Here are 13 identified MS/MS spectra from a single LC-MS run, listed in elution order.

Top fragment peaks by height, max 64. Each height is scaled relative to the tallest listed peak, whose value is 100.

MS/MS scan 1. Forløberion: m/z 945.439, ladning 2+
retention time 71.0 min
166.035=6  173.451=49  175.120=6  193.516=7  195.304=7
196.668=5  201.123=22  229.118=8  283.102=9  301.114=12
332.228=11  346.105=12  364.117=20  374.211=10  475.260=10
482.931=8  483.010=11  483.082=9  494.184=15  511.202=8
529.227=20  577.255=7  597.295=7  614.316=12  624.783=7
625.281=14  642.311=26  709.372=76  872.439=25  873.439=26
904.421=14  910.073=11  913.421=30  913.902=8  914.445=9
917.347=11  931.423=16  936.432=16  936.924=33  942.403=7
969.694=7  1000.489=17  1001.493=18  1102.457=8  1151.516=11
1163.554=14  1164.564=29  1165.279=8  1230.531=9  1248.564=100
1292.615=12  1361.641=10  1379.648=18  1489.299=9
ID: DIEGNLPGYSHVC[+58.0055]DGKK [fairly high]
Interpreted peaks: y3 +GKK (332.228) | y8 (931.423) | y10 +GY (1151.516) | y11 +P (1248.564) | y11²⁺ (624.783) | y12 +L (1361.641) | b2 +DI (229.118) | b5 +EGN (529.227) | b6 +L (642.311) | y8-H2O (913.421) | b6-NH3 (625.281) | b9-NH3 (942.403) | a2 (201.123) | a6 (614.316) | parent-H2O²⁺ (936.432) | parent-NH3²⁺ (936.924) | internal-EGN-H2O (283.102) | internal-EGN (301.114)

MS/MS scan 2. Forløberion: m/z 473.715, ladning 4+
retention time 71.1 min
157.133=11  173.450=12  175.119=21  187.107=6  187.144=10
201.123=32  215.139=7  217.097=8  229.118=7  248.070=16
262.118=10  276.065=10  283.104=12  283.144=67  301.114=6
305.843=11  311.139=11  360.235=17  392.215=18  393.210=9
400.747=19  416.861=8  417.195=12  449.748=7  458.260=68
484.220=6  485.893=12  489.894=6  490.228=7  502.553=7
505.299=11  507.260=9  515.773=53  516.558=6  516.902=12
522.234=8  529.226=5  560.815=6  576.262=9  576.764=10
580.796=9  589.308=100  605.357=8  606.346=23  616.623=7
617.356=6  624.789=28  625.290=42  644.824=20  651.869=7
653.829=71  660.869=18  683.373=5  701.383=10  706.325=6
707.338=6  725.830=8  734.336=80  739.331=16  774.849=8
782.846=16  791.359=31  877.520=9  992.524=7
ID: YFNC[+58.0055]EFDDRGNIGKR [fairly high]
Interpreted peaks: y1 +R (175.119) | y3 +GK (360.235) | y7²⁺ (400.747) | y8²⁺ +D (458.260) | y8³⁺ (305.843) | y9²⁺ +D (515.773) | y10²⁺ +F (589.308) | y10³⁺ (393.210) | y11²⁺ +E (653.829) | y12²⁺ +C[+58.0055] (734.336) | y12³⁺ (489.894) | y13²⁺ +N (791.359) | b2 +YF (311.139) | y8-NH3²⁺ (449.748) | y9-NH3²⁺ (507.260) | y10-NH3²⁺ (580.796) | y11-H2O²⁺ (644.824) | y12-NH3²⁺ (725.830) | y13-NH3²⁺ (782.846) | a2 (283.144) | internal-NC[+58.0055]-CO (248.070) | internal-FN (262.118) | internal-NC[+58.0055] (276.065) | y12³⁺+i (490.228)

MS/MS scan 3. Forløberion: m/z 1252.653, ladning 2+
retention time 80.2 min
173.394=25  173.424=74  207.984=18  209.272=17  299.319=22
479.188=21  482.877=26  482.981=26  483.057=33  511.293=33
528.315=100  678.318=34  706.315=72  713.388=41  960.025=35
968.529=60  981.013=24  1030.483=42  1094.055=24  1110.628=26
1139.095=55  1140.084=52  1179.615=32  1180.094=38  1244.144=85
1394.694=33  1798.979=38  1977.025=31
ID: GGIPEDHPLNAGHVGIQVGQPIGNK [fairly high]
Theoretical neutral mass: 2503.2932 Da
Intensity explained: 68%
Cleavages seen: 9 of 24
Interpreted peaks: y5 (528.315) | y7 +GQ (713.388) | y11 (1110.628) | y18 (1798.979) | y19²⁺ +H (968.529) | y22²⁺ +PED (1139.095) | b7 (706.315) | b10 +PLN (1030.483) | b14 (1394.694) | b20 (1977.025) | b22²⁺ +PI (1094.055) | b24²⁺ +GN (1179.615) | y5-NH3 (511.293) | y19-NH3²⁺ (960.025) | a7 (678.318) | parent-NH3²⁺ (1244.144) | internal-PEDH (479.188)

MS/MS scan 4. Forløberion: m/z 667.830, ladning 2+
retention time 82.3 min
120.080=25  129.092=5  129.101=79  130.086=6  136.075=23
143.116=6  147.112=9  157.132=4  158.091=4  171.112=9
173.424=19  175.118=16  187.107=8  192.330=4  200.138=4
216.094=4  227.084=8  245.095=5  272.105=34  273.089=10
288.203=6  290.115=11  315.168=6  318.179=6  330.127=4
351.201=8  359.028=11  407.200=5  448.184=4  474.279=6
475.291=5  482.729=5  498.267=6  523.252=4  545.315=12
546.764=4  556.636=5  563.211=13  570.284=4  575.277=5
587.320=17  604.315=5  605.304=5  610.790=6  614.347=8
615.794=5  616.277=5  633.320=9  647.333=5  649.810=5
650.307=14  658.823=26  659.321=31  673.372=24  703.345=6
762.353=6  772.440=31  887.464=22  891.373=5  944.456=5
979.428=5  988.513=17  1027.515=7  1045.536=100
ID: C[+58.0055]KGTDVQAWIR [fairly high]
Interpreted peaks: y1 +R (175.118) | y2 +I (288.203) | y3 +W (474.279) | y4 +A (545.315) | y5 +Q (673.372) | y6 +V (772.440) | y7 +D (887.464) | y8 +T (988.513) | y9 +G (1045.536) | y10²⁺ +K (587.320) | b2 +C[+58.0055]K (290.115) | b4 +GT (448.184) | b5 +D (563.211) | y1-NH3 (158.091) | y9-H2O (1027.515) | b2-H2O (272.105) | b2-NH3 (273.089) | parent-H2O²⁺ (658.823) | parent-NH3²⁺ (659.321)

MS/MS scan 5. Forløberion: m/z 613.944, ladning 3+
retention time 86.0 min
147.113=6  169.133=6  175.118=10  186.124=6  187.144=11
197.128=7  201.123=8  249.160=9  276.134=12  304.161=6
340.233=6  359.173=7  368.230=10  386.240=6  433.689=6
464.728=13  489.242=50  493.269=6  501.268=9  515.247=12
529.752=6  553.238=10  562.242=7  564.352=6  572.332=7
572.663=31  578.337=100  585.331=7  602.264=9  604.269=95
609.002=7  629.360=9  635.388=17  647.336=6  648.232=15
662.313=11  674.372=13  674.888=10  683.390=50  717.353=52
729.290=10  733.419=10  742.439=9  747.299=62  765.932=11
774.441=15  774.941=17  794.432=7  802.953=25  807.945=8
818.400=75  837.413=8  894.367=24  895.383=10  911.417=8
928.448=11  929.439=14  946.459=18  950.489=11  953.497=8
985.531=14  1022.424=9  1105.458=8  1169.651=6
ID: C[+58.0055]AKDGDVFQTLDGQER [fairly high]
Interpreted peaks: y1 +R (175.118) | y2 +E (304.161) | y4 +GQ (489.242) | y5 +D (604.269) | y6 +L (717.353) | y7 +T (818.400) | y8 +Q (946.459) | b6 (648.232) | b7 +V (747.299) | b8 +F (894.367) | b9 +Q (1022.424) | b10²⁺ +T (562.242) | y8-H2O (928.448) | y8-NH3 (929.439) | y8-H2O²⁺ (464.728) | b7-H2O (729.290) | b10-H2O (1105.458) | b10-H2O²⁺ (553.238) | internal-FQ (276.134)

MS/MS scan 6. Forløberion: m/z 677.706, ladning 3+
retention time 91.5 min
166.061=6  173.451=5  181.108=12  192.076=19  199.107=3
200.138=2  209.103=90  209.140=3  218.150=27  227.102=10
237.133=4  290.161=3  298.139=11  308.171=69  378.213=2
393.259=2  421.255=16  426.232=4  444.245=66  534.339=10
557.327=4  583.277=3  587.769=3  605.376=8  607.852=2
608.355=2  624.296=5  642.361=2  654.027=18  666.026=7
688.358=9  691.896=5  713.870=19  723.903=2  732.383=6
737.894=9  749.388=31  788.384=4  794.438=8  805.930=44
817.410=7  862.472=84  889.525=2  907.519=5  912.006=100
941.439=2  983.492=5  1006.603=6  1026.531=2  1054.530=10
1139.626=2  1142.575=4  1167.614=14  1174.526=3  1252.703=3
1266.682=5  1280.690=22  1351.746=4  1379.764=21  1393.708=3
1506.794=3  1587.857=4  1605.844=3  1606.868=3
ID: AHVILAGARPIDC[+58.0055]VIPEAK [fairly high]
Interpreted peaks: y2 +AK (218.150) | y4 +PE (444.245) | y5 +I (557.327) | y7 +C[+58.0055]V (817.410) | y10 +PID (1142.575) | y13²⁺ +GAR (713.870) | y14²⁺ +A (749.388) | y15²⁺ +L (805.930) | y16²⁺ +I (862.472) | y17²⁺ +V (912.006) | y18³⁺ +H (654.027) | b2 +AH (209.103) | b3 +V (308.171) | b4 +I (421.255) | b5 +L (534.339) | b6 +A (605.376) | b12²⁺ (607.852) | b13²⁺ +C[+58.0055] (688.358) | b14²⁺ +V (737.894) | b15 +I (1587.857) | b15²⁺ (794.438) | y2-H2O (200.138) | y4-H2O (426.232) | b3-H2O (290.161) | a2 (181.108) | a4 (393.259) | internal-PE-CO (199.107) | internal-HV-CO (209.140) | internal-PE (227.102) | internal-HV (237.133) | internal-PEA (298.139) | b12²⁺+i (608.355)

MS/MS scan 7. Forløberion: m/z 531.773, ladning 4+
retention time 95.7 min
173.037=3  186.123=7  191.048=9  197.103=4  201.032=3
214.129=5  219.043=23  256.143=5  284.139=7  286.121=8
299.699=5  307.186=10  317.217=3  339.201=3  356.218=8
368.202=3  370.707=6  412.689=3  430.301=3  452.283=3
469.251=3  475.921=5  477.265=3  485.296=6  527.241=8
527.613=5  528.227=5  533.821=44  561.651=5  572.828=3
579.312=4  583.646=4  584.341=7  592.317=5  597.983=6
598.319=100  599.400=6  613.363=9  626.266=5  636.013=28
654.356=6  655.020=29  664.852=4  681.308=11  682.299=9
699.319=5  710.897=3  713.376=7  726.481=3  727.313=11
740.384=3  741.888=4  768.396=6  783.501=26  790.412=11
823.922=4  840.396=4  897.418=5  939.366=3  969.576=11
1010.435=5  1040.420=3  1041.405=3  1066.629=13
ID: C[+58.0055]GIGRPGPC[+58.0055]TPWGKPALGLK [fairly high]
Interpreted peaks: y3 +GLK (317.217) | y4 +L (430.301) | y6²⁺ +PA (299.699) | y7 +K (726.481) | y8 +G (783.501) | y9 +W (969.576) | y9²⁺ (485.296) | y10 +P (1066.629) | y10²⁺ (533.821) | y10³⁺ (356.218) | y11²⁺ +T (584.341) | y12²⁺ +C[+58.0055] (664.852) | y13²⁺ +P (713.376) | y13³⁺ (475.921) | y14²⁺ +G (741.888) | y15²⁺ +P (790.412) | y16³⁺ +R (579.312) | y17³⁺ +G (598.319) | y18³⁺ +I (636.013) | y18⁴⁺ (477.265) | y19³⁺ +G (655.020) | b2 +C[+58.0055]G (219.043) | b7 (699.319) | b2-H2O (201.032) | b5-H2O (527.241) | b5-NH3 (528.227) | b7-H2O (681.308) | b7-NH3 (682.299) | b9-H2O (939.366) | b10-H2O (1040.420) | b10-NH3 (1041.405) | a2 (191.048) | internal-GK (186.123) | internal-GR (214.129) | internal-PW-CO (256.143) | internal-PW (284.139) | internal-PALG (339.201) | internal-GRPG (368.202) | internal-PALGL (452.283) | internal-PWGK (469.251)

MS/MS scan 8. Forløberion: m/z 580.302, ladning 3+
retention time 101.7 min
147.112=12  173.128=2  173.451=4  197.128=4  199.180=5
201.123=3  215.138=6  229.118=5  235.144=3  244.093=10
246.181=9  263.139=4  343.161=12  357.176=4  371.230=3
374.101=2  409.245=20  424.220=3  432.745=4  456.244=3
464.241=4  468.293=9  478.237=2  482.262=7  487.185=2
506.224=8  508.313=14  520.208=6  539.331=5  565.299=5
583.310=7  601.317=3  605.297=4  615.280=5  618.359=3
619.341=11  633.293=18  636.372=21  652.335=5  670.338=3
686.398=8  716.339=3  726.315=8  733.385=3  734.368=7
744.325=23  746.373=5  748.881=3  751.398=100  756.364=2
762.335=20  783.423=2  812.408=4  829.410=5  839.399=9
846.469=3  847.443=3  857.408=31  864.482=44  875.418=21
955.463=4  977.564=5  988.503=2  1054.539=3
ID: ELKETC[+58.0055]LLDQVYVK [fairly high]
Interpreted peaks: y1 +K (147.112) | y2 +V (246.181) | y3 +Y (409.245) | y4 +V (508.313) | y5 +Q (636.372) | y6 +D (751.398) | y7 +L (864.482) | y7²⁺ (432.745) | y8 +L (977.564) | y12²⁺ (748.881) | b3 +ELK (371.230) | b5 +ET (601.317) | b6 +C[+58.0055] (762.335) | b7 +L (875.418) | b8 +L (988.503) | y5-NH3 (619.341) | y6-H2O (733.385) | y6-NH3 (734.368) | y7-H2O (846.469) | b4-H2O (482.262) | b5-H2O (583.310) | b6-H2O (744.325) | b7-H2O (857.408) | a2 (215.138) | internal-LD-CO (201.123) | internal-LD (229.118) | internal-VY-CO (235.144) | internal-DQ (244.093) | internal-VY (263.139) | internal-DQV (343.161) | internal-LDQ (357.176) | internal-LDQV (456.244) | internal-DQVY (506.224) | internal-KETC[+58.0055] (520.208)

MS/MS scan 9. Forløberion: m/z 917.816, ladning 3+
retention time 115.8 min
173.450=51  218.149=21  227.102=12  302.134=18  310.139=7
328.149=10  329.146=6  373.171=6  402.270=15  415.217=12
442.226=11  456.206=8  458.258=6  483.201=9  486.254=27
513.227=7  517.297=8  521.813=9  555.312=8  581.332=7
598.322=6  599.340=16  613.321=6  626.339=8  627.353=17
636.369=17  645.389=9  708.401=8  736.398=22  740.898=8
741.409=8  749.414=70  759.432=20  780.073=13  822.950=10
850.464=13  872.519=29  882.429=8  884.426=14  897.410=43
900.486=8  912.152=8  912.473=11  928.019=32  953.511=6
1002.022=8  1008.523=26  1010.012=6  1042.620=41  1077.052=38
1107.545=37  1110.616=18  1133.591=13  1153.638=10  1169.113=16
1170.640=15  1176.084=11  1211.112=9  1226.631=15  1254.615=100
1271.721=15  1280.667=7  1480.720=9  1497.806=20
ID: SDVIALHC[+58.0055]PLFPETQGIINKDAIAK [fairly high]
Interpreted peaks: y2 +AK (218.149) | y4 +AI (402.270) | y5 +D (517.297) | y6 +K (645.389) | y7 +N (759.432) | y8 +I (872.519) | y10 +GI (1042.620) | y10²⁺ (521.813) | y12 +TQ (1271.721) | y12²⁺ (636.369) | y14 +PE (1497.806) | y14²⁺ (749.414) | y15²⁺ +F (822.950) | y17²⁺ +PL (928.019) | y18²⁺ +C[+58.0055] (1008.523) | y19²⁺ +H (1077.052) | y20²⁺ +L (1133.591) | y21²⁺ +A (1169.113) | y23³⁺ +VI (850.464) | b3 +SDV (302.134) | b4 +I (415.217) | b5 +A (486.254) | b6 +L (599.340) | b7 +H (736.398) | b8 +C[+58.0055] (897.410) | b10 +PL (1107.545) | b11 +F (1254.615) | b13 +PE (1480.720) | b22²⁺ (1211.112) | y14-NH3²⁺ (740.898) | b6-H2O (581.332) | a5 (458.258) | a7 (708.401) | internal-PE (227.102) | internal-PET-H2O (310.139) | internal-PET (328.149) | internal-PETQ (456.206) | internal-ALHC[+58.0055] (483.201) | internal-PETQG (513.227)

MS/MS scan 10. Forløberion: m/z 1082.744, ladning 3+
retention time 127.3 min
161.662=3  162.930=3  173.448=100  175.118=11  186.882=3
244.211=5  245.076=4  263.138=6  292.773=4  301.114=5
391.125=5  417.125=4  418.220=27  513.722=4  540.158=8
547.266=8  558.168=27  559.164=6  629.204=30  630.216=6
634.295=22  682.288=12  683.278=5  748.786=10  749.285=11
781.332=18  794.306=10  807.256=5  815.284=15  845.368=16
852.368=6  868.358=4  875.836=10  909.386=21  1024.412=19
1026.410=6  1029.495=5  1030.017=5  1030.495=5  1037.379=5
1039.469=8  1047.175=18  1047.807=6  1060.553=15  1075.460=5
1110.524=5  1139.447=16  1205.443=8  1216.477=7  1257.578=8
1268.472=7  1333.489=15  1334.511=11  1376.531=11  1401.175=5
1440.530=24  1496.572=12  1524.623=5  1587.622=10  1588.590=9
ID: [-17.0265]-QTDDDAWKTC[+58.0055]QYYFGDEDDGAM[+15.9949]SEGWR [fairly high]
Interpreted peaks: y1 +R (175.118) | y3 +GW (418.220) | y4 +E (547.266) | y5 +S (634.295) | y6 +M[+15.9949] (781.332) | y7 +A (852.368) | y8 +G (909.386) | y9 +D (1024.412) | y10 +D (1139.447) | y11 +E (1268.472) | y13 +GD (1440.530) | y14²⁺ +F (794.306) | y15²⁺ +Y (875.836) | y20²⁺ (1216.477) | b5 (558.168) | b6 +A (629.204) | b7 +W (815.284) | b10 +KTC[+58.0055] (1205.443) | b11 +Q (1333.489) | b12 +Y (1496.572) | b12²⁺ (748.786) | y13-CH4SO (1376.531) | b5-H2O (540.158) | b9-H2O (1026.410) | internal-DE (245.076) | internal-TC[+58.0055]Q (391.125) | internal-DDDA (417.125) | b12²⁺+i (749.285)

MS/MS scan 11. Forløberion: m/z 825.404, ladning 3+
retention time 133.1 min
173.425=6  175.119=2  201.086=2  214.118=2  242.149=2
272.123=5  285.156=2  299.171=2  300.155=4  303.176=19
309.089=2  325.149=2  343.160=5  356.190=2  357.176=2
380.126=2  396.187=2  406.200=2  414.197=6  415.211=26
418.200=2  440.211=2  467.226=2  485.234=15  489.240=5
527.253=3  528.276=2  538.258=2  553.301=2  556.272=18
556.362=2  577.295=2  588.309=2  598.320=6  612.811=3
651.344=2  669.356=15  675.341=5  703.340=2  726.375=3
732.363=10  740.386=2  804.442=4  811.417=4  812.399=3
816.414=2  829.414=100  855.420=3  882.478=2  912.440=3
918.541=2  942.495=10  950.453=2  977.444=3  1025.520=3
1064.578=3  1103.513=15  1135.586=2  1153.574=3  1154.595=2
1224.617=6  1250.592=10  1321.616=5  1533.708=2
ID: AAEAAAAIGEGLQAFC[+58.0055]IPGSVADQR [fairly high]
Interpreted peaks: y1 +R (175.119) | y2 +Q (303.176) | y3 +D (418.200) | y4 +A (489.240) | y5 +V (588.309) | y6 +S (675.341) | y7 +G (732.363) | y8 +P (829.414) | y8²⁺ (415.211) | y9 +I (942.495) | y10 +C[+58.0055] (1103.513) | y11 +F (1250.592) | y12 +A (1321.616) | b3 +AAE (272.123) | b4 +A (343.160) | b5 +A (414.197) | b6 +A (485.234) | b7 +A (556.272) | b8 +I (669.356) | b9 +G (726.375) | b10 +E (855.420) | b11 +G (912.440) | b12 +L (1025.520) | b13 +Q (1153.574) | b14 +A (1224.617) | y8-H2O²⁺ (406.200) | b4-H2O (325.149) | b5-H2O (396.187) | b6-H2O (467.226) | b7-H2O (538.258) | b8-H2O (651.344) | a7 (528.276) | internal-AE (201.086) | internal-AAA (214.118) | internal-LQ (242.149) | internal-AAAA (285.156) | internal-GLQ (299.171) | internal-IGE (300.155) | internal-FC[+58.0055] (309.089) | internal-IGEG (357.176) | internal-AFC[+58.0055] (380.126)

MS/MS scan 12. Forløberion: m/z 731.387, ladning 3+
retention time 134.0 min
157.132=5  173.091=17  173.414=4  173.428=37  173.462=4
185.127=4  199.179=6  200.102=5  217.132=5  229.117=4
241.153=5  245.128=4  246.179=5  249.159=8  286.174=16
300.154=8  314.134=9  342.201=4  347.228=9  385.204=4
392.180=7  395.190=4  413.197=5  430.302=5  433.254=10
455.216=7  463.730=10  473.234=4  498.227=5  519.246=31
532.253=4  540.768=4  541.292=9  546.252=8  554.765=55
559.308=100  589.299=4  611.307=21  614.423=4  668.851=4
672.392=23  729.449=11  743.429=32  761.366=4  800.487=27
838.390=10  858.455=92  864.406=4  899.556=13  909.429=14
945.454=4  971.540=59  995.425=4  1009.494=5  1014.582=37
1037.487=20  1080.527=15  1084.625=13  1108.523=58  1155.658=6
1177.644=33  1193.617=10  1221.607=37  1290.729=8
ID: LYRPFC[+58.0055]AQALIDAIPDTVK [fairly high]
Interpreted peaks: y2 +VK (246.179) | y3 +T (347.228) | y5 +PD (559.308) | y6 +I (672.392) | y7 +A (743.429) | y8 +D (858.455) | y9 +I (971.540) | y10 +L (1084.625) | y11 +A (1155.658) | b3 +LYR (433.254) | b3²⁺ (217.132) | b6 +PFC[+58.0055] (838.390) | b7 +A (909.429) | b7²⁺ (455.216) | b8 +Q (1037.487) | b8²⁺ (519.246) | b9 +A (1108.523) | b9²⁺ (554.765) | b10 +L (1221.607) | b10²⁺ (611.307) | y5-H2O (541.292) | b9-NH3²⁺ (546.252) | a2 (249.159) | a8 (1009.494) | a9 (1080.527) | a10 (1193.617) | internal-AL-CO (157.132) | internal-AL (185.127) | internal-AQ (200.102) | internal-ID (229.117) | internal-PF (245.128) | internal-IDA (300.154) | internal-PDT (314.134) | internal-LID (342.201)

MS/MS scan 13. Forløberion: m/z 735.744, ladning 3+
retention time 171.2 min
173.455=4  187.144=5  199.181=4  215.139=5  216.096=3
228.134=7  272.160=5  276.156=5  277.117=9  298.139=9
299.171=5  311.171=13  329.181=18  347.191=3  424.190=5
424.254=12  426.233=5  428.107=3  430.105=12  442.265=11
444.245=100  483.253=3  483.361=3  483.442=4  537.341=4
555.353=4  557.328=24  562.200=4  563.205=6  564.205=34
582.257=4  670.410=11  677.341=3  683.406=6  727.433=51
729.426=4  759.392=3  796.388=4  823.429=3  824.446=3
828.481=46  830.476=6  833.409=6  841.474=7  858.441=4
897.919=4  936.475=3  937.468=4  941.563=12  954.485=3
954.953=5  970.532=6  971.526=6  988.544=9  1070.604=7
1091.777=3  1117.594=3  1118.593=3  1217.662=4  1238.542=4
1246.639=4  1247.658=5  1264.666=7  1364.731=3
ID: INTILQSAFFELTGIIPAEK [high]
Theoretical neutral mass: 2204.2093 Da
Intensity explained: 72%
Cleavages seen: 16 of 19
Interpreted peaks: y2 +EK (276.156) | y3 +A (347.191) | y4 +P (444.245) | y5 +I (557.328) | y6 +I (670.410) | y7 +G (727.433) | y8 +T (828.481) | y9 +L (941.563) | y10 +E (1070.604) | y11 +F (1217.662) | y12 +F (1364.731) | b2 +IN (228.134) | b3 +T (329.181) | b4 +I (442.265) | b5 +L (555.353) | b6 +Q (683.406) | b8 +SA (841.474) | b9 +F (988.544) | y4-H2O (426.233) | b3-H2O (311.171) | b4-H2O (424.254) | b5-H2O (537.341) | b8-NH3 (824.446) | b9-H2O (970.532) | b9-NH3 (971.526) | b10-H2O (1117.594) | b10-NH3 (1118.593) | b11-H2O (1246.639) | internal-TI-CO (187.144) | internal-TI (215.139) | internal-NT (216.096) | internal-LTG (272.160) | internal-FE (277.117) | internal-PAE (298.139)

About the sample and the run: Sample conditions: material: cell lysate; treatment: vehicle (DMSO); time: 4 h. Protease: trypsin. For these measurements the instrument was Orbitrap Fusion.